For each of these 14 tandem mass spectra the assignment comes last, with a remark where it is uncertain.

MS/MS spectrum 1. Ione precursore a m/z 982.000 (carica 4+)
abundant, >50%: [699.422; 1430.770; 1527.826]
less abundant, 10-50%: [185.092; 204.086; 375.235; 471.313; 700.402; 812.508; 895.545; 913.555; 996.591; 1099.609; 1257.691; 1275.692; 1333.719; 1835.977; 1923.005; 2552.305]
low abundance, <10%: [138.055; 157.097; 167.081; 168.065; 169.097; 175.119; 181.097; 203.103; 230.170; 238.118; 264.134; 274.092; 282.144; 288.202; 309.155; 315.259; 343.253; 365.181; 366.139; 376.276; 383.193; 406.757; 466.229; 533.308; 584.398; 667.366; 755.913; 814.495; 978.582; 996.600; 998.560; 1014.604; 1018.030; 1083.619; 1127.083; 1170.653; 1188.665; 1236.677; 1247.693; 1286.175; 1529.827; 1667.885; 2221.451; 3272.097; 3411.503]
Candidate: [TMT6plex]-IGALDLTTSSSPTTTTQSPAAS[Phospho]PPPHTGQIPLDLSR
Conf.: 0.95
Modified residues: a TMT 6/10/11-plex tag on the N-terminus and phosphorylation on S22
Molecular formula: C163[13C]4H276N44[15N]O61P
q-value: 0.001
Taxon: Homo sapiens
Explained peaks:
mz,ion
157.097,int. SP-CO
167.081,int. SP-H2O
169.097,int. PA
175.119,y1
185.092,int. SP
203.103,int. TT
230.170,cleaved tag
315.259,a1
343.253,b1
375.235,y3
471.313,b3
584.398,b4
667.366,y12++
699.422,b5
700.402,y6
812.508,b6
895.545,b7-H2O
913.555,b7
996.591,b8-H2O
998.560,y9
1014.604,b8
1083.619,b9-H2O
1099.609,y10
1127.083,y22-H3PO4++
1170.653,b10-H2O
1188.665,b10
1236.677,y11
1257.691,b11-H2O
1275.692,b11
1333.719,y12
1430.770,y13
1527.826,y14
1667.885,y16-H3PO4
1835.977,y18-H3PO4
1923.005,y19-H3PO4
2552.305,y25-H3PO4

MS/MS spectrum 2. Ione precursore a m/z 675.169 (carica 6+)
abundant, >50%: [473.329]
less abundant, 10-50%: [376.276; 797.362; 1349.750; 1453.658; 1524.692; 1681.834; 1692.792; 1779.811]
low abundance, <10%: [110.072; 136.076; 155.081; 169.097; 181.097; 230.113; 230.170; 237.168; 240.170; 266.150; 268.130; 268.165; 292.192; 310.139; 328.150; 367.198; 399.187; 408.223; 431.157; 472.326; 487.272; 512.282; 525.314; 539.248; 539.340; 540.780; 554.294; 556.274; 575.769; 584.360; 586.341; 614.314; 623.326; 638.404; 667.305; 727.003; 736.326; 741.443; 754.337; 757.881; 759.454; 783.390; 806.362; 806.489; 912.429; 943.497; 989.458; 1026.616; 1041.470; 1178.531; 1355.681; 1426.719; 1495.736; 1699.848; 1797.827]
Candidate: [TMT6plex]-TSS[Phospho]VVEEHFQASVSPTEAAPPATGDQSPGLGTQPK[TMT6plex]
Conf.: 0.40
Other contenders: [TMT6plex]-TS[Phospho]SVVEEHFQASVSPTEAAPPATGDQSPGLGTQPK[TMT6plex] - 0.35; [TMT6plex]-T[Phospho]SSVVEEHFQASVSPTEAAPPATGDQSPGLGTQPK[TMT6plex] - 0.10
Localization is not certain.
Taxon: Homo sapiens
Explained peaks (top candidate):
mz,ion
110.072,H immonium
155.081,int. PG
169.097,int. AP
230.113,int. TQ
230.170,cleaved tag
237.168,y2++
266.150,int. APP
268.165,int. PGL
310.139,int. PTE-H2O
328.150,int. PTE
367.198,int. PPAT
376.276,y1
399.187,int. PTEA
473.329,y2
487.272,b3-H3PO4
539.248,int. PPATGD
540.780,b8-H3PO4++
554.294,int. PGLGTQ
584.360,y3-NH3
586.341,b4-H3PO4
614.314,b9-H3PO4++
741.443,y5-H2O
754.337,b11-NH3++
759.454,y5
783.390,b5
797.362,b12-H2O++
806.362,b12++
912.429,b6
943.497,b7-H3PO4
989.458,b16-H2O++
1026.616,y8
1041.470,b7
1178.531,b8
1355.681,b10-H3PO4
1426.719,b11-H3PO4
1453.658,b10
1524.692,b11
1681.834,y31++
1692.792,b13-H2O
1699.848,b14-H3PO4
1779.811,b14-H2O
1797.827,b14

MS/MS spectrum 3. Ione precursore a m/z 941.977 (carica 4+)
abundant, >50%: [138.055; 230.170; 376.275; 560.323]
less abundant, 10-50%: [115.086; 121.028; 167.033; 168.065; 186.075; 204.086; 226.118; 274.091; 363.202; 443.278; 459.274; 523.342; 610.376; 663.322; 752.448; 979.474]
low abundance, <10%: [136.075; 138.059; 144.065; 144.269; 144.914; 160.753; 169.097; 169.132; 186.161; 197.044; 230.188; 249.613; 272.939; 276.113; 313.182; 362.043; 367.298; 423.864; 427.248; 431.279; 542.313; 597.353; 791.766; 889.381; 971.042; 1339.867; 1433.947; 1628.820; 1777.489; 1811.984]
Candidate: [TMT6plex]-TQTPPVS[Phospho]PAPQPTEERLPSSPVYEDAASFK[TMT6plex]
Conf.: 0.40
Other contenders: [TMT6plex]-TQTPPVSPAPQPTEERLPSSPVY[Phospho]EDAASFK[TMT6plex] - 0.10; [TMT6plex]-TQTPPVSPAPQPTEERLPSS[Phospho]PVYEDAASFK[TMT6plex] - 0.05
Localization is not certain.
Explained peaks (top candidate):
mz,ion
136.075,Y immonium
230.170,cleaved tag
376.275,y1
431.279,a2
459.274,b2
523.342,y2
542.313,b3-H2O
560.323,b3
610.376,y3
752.448,y5

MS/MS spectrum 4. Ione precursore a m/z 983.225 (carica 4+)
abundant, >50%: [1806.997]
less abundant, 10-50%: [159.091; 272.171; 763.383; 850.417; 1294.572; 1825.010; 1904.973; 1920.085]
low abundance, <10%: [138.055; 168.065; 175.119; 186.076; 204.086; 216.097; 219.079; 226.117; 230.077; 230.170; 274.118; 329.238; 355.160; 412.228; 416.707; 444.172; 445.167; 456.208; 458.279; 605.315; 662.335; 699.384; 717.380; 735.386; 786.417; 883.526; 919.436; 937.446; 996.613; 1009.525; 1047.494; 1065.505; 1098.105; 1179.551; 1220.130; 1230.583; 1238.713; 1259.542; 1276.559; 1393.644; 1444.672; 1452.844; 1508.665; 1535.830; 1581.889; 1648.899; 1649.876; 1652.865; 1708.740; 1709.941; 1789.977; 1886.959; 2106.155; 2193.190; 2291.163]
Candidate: [TMT6plex]-VEM[Oxidation]GTSSQNDVDMSWIPQETLNQINK[TMT6plex]AS[Phospho]PR
Conf.: 0.99
Modified residues: a TMT 6/10/11-plex tag on the N-terminus, oxidation on M3, a TMT 6/10/11-plex tag on K26 and phosphorylation on S28
Molecular formula: C157[13C]8H268N43[15N]2O59PS2
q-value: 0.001
Taxon: Homo sapiens
Explained peaks:
mz,ion
159.091,W immonium
175.119,y1
216.097,int. SQ
219.079,int. MS
226.117,int. PQ
230.077,int. ND
230.170,cleaved tag
272.171,y2
274.118,int. SW
329.238,b1
355.160,int. PQE
412.228,y4-H3PO4
444.172,int. NDVD
445.167,int. SQND
456.208,int. PQET
458.279,b2
605.315,b3
662.335,b4
699.384,b5-CH4SO
735.386,y16+++
763.383,b5
786.417,b6-CH4SO
850.417,b6
883.526,y6-H3PO4
919.436,b7-H2O
937.446,b7
996.613,y7-H3PO4
1009.525,y15++
1047.494,b8-H2O
1065.505,b8
1179.551,b9
1220.130,y19-H3PO4++
1230.583,b10-CH4SO
1238.713,y9-H3PO4
1276.559,b10-H2O
1294.572,b10
1393.644,b11
1444.672,b12-CH4SO
1452.844,y11-H3PO4
1508.665,b12
1581.889,y12-H3PO4
1708.740,b14-H2O
1709.941,y13-H3PO4
1806.997,y14-H3PO4
1886.959,y14-H2O
1904.973,y14
1920.085,y15-H3PO4
2106.155,y16-H3PO4
2193.190,y17-H3PO4
2291.163,y17

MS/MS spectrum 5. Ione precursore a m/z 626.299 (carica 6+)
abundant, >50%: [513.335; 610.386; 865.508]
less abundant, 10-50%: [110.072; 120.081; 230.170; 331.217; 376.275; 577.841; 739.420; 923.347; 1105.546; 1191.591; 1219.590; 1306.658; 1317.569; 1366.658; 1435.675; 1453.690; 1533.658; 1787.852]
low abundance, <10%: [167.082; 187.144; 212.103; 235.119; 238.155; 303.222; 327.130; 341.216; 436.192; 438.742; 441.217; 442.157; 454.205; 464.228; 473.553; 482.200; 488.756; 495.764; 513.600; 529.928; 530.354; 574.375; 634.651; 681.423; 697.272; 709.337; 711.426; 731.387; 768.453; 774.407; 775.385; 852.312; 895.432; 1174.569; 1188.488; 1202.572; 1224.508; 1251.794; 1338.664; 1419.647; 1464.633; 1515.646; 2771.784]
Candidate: [TMT6plex]-TPS[Phospho]ELHNDNFSLSTIAEGSHPNDDPSAPHK[TMT6plex]
Conf.: 0.95
Modified residues: a TMT 6/10/11-plex tag on the N-terminus, phosphorylation on S3 and a TMT 6/10/11-plex tag on K30
Molecular formula: C152[13C]8H245N42[15N]2O58P
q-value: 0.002
Explained peaks:
mz,ion
110.072,H immonium
120.081,F immonium
212.103,int. PN
230.170,cleaved tag
235.119,int. HP
303.222,a1
327.130,int. PND
331.217,b1
341.216,y4++
376.275,y1
436.192,int. SHPN
438.742,b6-H3PO4++
442.157,int. PNDD
495.764,b7-H3PO4++
513.335,y2
529.928,y13+++
610.386,y3
681.423,y4
739.420,b5-H3PO4
768.453,y5
865.508,y6
1105.546,b8-H3PO4
1191.591,y9-H2O
1219.590,b9-H3PO4
1306.658,y10
1317.569,b9
1366.658,b10-H3PO4
1453.690,b11-H3PO4
1464.633,b10
1533.658,b11-H2O
1787.852,y15

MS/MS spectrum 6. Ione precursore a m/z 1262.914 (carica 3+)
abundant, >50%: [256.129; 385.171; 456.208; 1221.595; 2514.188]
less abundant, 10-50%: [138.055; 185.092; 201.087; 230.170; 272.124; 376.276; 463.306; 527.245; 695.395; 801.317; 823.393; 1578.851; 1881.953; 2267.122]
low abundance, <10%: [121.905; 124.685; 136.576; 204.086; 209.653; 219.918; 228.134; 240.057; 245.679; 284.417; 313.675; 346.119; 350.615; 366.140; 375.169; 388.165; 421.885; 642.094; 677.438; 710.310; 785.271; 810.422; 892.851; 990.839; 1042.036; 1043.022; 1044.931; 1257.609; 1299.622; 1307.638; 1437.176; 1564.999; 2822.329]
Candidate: [Acetyl]-AAAEAANC[Carbamidomethyl]IMEVSC[Carbamidomethyl]GQAESSEK[TMT6plex]PNAEDMTSK[TMT6plex]
Conf.: 0.99
Modified residues: acetylation on the N-terminus, carbamidomethylation on C8, carbamidomethylation on C14, a TMT 6/10/11-plex tag on K22 and a TMT 6/10/11-plex tag on K31
Molecular formula: C147[13C]8H254N40[15N]2O59S4
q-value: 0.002
Explained peaks:
mz,ion
185.092,b2
201.087,int. AE
228.134,a3
230.170,cleaved tag
256.129,b3
272.124,int. AAE
346.119,int. ANC[Carbamidomethyl]
376.276,y1
385.171,b4
388.165,int. NC[Carbamidomethyl]I
456.208,b5
463.306,y2
527.245,b6
695.395,y4
801.317,b8
810.422,y5
1221.595,y9
1437.176,y22++
1578.851,y10
1881.953,y13
2267.122,y17
2514.188,y19

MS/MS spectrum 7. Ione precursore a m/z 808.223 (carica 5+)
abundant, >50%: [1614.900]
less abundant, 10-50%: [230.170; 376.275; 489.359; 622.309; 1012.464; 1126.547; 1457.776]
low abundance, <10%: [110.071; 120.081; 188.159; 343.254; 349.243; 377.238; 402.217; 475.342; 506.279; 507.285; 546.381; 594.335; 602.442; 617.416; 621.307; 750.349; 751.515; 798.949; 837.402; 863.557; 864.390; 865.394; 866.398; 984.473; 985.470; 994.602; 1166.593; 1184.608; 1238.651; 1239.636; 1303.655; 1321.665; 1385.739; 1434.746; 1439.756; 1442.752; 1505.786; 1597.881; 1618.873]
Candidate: [TMT6plex]-GDPQQQSITHIAIPQEAYNAVHVSGS[Phospho]PTALAAVK[TMT6plex]
Conf.: 0.55
Other contenders: [TMT6plex]-GDPQQQSITHIAIPQEAYNAVHVS[Phospho]GSPTALAAVK[TMT6plex] - 0.15; [TMT6plex]-GDPQQQSITHIAIPQEAYNAVHVSGSPT[Phospho]ALAAVK[TMT6plex] - 0.15; [TMT6plex]-GDPQQQSITHIAIPQEAY[Phospho]NAVHVSGSPTALAAVK[TMT6plex] - 0.05
Localization is not certain.
Taxon: Homo sapiens
Explained peaks (top candidate):
mz,ion
110.071,H immonium
230.170,cleaved tag
376.275,y1
402.217,b2
475.342,y2
546.381,y3
617.416,y4
1166.593,b9-H2O
1184.608,b9
1303.655,b10-H2O
1321.665,b10
1434.746,b11
1505.786,b12
1618.873,b13

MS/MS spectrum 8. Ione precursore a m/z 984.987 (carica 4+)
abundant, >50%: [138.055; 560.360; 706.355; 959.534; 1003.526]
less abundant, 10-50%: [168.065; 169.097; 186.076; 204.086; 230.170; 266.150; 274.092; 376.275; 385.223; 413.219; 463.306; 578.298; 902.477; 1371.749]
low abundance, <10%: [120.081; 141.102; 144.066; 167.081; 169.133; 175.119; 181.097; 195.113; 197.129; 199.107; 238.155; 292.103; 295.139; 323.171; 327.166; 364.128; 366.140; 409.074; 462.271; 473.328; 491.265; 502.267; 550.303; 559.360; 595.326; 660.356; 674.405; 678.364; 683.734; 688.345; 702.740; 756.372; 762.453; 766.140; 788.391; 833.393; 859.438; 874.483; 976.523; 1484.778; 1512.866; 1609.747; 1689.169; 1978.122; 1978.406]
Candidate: [TMT6plex]-SSSSQPVTPVS[Phospho]PVWS[Phospho]PGVAPTQPPAFPTSNPSK[TMT6plex]
Conf.: 0.75
Other contenders: [TMT6plex]-SSSSQPVTPVS[Phospho]PVWSPGVAPT[Phospho]QPPAFPTSNPSK[TMT6plex] - 0.10
Localization is not certain.
Taxon: Homo sapiens
Explained peaks (top candidate):
mz,ion
120.081,F immonium
141.102,int. AP-CO
169.097,int. AP
169.133,int. PV-CO
181.097,int. TP-H2O
195.113,int. PP
197.129,int. PV
199.107,int. TP
230.170,cleaved tag
266.150,int. PPA
323.171,int. QPP
327.166,int. PTQ
364.128,int. PVS[Phospho]
376.275,y1
413.219,int. PPAF
463.306,y2
491.265,b3
550.303,a4
560.360,y3
578.298,b4
674.405,y4
678.364,a5
688.345,b5-H2O
706.355,b5
874.483,a7
902.477,b7
959.534,y7
1003.526,b8
1371.749,y11

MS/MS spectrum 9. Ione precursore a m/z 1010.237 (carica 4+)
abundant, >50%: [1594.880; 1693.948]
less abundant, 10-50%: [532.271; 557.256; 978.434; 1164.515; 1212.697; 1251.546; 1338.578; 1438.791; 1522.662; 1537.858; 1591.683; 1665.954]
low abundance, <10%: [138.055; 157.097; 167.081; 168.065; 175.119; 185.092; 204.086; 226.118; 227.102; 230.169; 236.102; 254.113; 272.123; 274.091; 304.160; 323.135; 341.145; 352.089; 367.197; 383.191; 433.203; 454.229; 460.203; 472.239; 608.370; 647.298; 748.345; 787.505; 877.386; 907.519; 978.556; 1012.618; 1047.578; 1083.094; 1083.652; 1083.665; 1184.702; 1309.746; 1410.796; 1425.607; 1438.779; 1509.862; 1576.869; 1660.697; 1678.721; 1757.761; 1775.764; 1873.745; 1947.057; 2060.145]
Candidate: [TMT6plex]-EAK[TMT6plex]PGAAEPEVGVPSSLSPSS[Phospho]PSSSWTETDVEER
Conf.: 0.90
Other contenders: [TMT6plex]-EAK[TMT6plex]PGAAEPEVGVPSSLSPS[Phospho]SPSSSWTETDVEER - 0.05
Localization is not certain.
Modified residues: a TMT 6/10/11-plex tag on the N-terminus, a TMT 6/10/11-plex tag on K3 and phosphorylation on S21
Molecular formula: C164[13C]8H272N41[15N]2O66P
Taxon: Homo sapiens
Explained peaks (top candidate):
mz,ion
157.097,int. VG
167.081,int. PS-H2O
175.119,y1
185.092,int. PS
226.118,int. PGA
227.102,int. EP
230.169,cleaved tag
254.113,int. AAE-H2O
272.123,int. AAE
304.160,y2
352.089,int. PSS[Phospho]
383.191,int. PEVG
433.203,y3
472.239,int. PSSLS
532.271,y4
647.298,y5
748.345,y6
787.505,b3
877.386,y7
978.434,y8
1012.618,b6
1083.094,b18++
1083.652,b7
1164.515,y9
1184.702,a8
1212.697,b8
1251.546,y10
1309.746,b9
1338.578,y11
1410.796,a10
1425.607,y12
1438.791,b10
1509.862,a11
1522.662,y13
1537.858,b11
1576.869,b12-H2O
1591.683,y14-H3PO4
1594.880,b12
1665.954,a13
1678.721,y15-H3PO4
1693.948,b13
1775.764,y16-H3PO4
1873.745,y16
1947.057,b16-H2O
2060.145,b17-H2O

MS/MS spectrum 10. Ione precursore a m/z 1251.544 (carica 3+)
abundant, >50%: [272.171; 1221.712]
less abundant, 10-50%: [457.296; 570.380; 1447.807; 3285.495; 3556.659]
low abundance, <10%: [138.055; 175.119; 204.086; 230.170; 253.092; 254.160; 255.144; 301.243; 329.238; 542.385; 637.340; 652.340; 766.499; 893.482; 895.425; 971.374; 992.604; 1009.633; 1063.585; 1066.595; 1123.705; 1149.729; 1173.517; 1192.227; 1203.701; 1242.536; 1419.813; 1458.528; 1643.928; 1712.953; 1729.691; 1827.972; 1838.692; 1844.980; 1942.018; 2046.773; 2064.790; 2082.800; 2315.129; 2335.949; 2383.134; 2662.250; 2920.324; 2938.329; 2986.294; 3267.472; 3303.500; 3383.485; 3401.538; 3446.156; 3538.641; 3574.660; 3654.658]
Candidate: [TMT6plex]-VQIPVSRPDPEPVS[Phospho]DNEEDS[Phospho]YDEEIHDPR
Conf.: 0.99
Modified residues: a TMT 6/10/11-plex tag on the N-terminus, phosphorylation on S14 and phosphorylation on S20
Molecular formula: C150[13C]4H237N40[15N]O64P2
Taxon: Homo sapiens
Explained peaks:
mz,ion
175.119,y1
230.170,cleaved tag
253.092,int. HD
254.160,y2-H2O
255.144,y2-NH3
272.171,y2
301.243,a1
329.238,b1
457.296,b2
542.385,a3
570.380,b3
637.340,y5
652.340,int. PVSRPD
766.499,b5
895.425,y7
992.604,b7-NH3
1009.633,b7
1173.517,y9
1203.701,b9-H2O
1221.712,b9
1242.536,y10-H3PO4
1419.813,a11
1447.807,b11
1643.928,b13
1712.953,b14-H3PO4
1729.691,y14-H3PO4
1827.972,b15-H3PO4
1942.018,b16-H3PO4
2315.129,b19-H3PO4
3383.485,b27-H3PO4

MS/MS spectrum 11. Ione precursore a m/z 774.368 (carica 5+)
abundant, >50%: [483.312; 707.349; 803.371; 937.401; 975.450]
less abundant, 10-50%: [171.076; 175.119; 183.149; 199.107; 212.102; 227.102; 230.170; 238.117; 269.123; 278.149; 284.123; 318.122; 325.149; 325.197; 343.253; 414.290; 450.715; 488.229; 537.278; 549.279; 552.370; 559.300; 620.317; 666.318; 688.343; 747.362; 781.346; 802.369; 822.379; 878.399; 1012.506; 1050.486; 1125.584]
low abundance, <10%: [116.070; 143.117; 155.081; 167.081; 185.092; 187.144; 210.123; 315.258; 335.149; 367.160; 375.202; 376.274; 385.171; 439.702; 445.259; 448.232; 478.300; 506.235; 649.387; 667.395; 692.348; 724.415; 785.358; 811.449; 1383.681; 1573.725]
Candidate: [TMT6plex]-LAS[Phospho]PSGSTSSGLEVVAPEGTSAPGGGPGTLDDSATIC[Carbamidomethyl]R
Conf.: 0.90
Modified residues: a TMT 6/10/11-plex tag on the N-terminus, phosphorylation on S3 and carbamidomethylation on C37
Molecular formula: C154[13C]4H261N43[15N]O64PS
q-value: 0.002
Taxon: Homo sapiens
Explained peaks:
mz,ion
175.119,y1
212.102,int. PGG
230.170,cleaved tag
269.123,int. PGGG
284.123,int. PEG
315.258,a1
318.122,y2-NH3
335.149,y2
343.253,b1
385.171,int. PEGT
414.290,b2
448.232,y3
483.312,b3-H3PO4
549.279,y4
620.317,y5
667.395,b5-H3PO4
707.349,y6
724.415,b6-H3PO4
747.362,b5-H2O
811.449,b7-H3PO4
822.379,y7
937.401,y8
1050.486,y9
1573.725,y16

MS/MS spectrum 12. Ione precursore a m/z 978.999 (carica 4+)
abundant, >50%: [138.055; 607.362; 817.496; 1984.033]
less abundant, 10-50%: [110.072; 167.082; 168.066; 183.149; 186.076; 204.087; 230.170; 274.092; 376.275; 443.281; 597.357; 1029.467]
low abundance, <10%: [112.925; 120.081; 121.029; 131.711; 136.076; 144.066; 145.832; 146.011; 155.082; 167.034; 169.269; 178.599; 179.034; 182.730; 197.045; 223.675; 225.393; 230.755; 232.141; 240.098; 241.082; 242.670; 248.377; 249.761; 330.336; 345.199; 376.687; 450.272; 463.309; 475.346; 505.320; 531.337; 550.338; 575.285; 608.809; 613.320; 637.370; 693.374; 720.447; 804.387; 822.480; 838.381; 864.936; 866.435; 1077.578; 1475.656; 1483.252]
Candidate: [TMT6plex]-RAS[Phospho]AGPAPGPVVTAEGLHPSLPS[Phospho]PTGNSTPLGSSK[TMT6plex]
Conf.: 0.25
Other contenders: [TMT6plex]-RAS[Phospho]AGPAPGPVVTAEGLHPSLPSPTGNST[Phospho]PLGSSK[TMT6plex] - 0.25; [TMT6plex]-RAS[Phospho]AGPAPGPVVTAEGLHPSLPSPTGNS[Phospho]TPLGSSK[TMT6plex] - 0.10; [TMT6plex]-RAS[Phospho]AGPAPGPVVTAEGLHPS[Phospho]LPSPTGNSTPLGSSK[TMT6plex] - 0.10
Localization is not certain.
Explained peaks (top candidate):
mz,ion
110.072,H immonium
230.170,cleaved tag
376.275,y1
376.687,b5++
450.272,int. PGPVV
463.309,y2
550.338,y3
607.362,y4
720.447,y5
817.496,y6
822.480,b7-H3PO4

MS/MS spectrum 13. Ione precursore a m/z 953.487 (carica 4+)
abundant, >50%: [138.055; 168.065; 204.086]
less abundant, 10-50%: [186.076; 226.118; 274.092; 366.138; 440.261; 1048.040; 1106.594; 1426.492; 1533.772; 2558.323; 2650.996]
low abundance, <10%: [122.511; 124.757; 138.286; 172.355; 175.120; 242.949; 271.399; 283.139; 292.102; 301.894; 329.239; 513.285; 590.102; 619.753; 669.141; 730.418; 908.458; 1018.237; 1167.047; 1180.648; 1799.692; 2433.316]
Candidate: [TMT6plex]-VSGEEELHTGPPAPQGPLSVPQGLPTQSLAS[Phospho]PPAR
Conf.: 0.25
Other contenders: [TMT6plex]-VSGEEELHTGPPAPQGPLS[Phospho]VPQGLPTQSLASPPAR - 0.25
Localization is not certain.
Explained peaks (top candidate):
mz,ion
175.120,y1
329.239,b1
440.261,y4
908.458,b16++
1048.040,b19-H2O++
1533.772,b13

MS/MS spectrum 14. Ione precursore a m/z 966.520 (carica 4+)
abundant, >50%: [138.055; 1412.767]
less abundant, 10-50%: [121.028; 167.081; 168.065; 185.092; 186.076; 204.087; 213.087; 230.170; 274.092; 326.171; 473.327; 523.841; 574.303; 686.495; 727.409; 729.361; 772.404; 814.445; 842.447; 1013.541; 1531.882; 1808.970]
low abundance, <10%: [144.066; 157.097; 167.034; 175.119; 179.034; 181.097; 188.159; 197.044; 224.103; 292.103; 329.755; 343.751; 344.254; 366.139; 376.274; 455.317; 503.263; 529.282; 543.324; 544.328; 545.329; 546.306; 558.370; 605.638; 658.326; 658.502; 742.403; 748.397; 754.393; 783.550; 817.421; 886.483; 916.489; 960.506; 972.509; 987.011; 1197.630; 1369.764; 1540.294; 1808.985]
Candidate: [TMT6plex]-VK[TMT6plex]PPPS[Phospho]PTTEGPSLQPDLAPEEAAGTQRPK[TMT6plex]
Conf.: 0.85
Modified residues: a TMT 6/10/11-plex tag on the N-terminus, a TMT 6/10/11-plex tag on K2, phosphorylation on S6 and a TMT 6/10/11-plex tag on K30
Molecular formula: C159[13C]12H280N40[15N]3O55P
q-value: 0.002
Taxon: Homo sapiens
Explained peaks:
mz,ion
230.170,cleaved tag
326.171,int. PDL
343.751,b2++
376.274,y1
455.317,y2-H2O
473.327,y2
523.841,b6-H3PO4++
658.502,a2
686.495,b2
742.403,y12++
783.550,b3
960.506,y16-NH3++
1412.767,y11
1531.882,b11-H3PO4
1540.294,y28-H3PO4++
1808.970,y15

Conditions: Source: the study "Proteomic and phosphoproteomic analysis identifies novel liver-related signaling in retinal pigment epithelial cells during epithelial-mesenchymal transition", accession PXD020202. The analysed material came from Homo sapiens. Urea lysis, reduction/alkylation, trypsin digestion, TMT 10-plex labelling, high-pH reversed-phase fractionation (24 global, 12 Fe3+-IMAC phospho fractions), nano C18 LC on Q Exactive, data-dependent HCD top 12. For digestion, trypsin was used. These spectra were measured on Q Exactive. Fragments with a clear isotope pattern were recalculated as singly charged ions.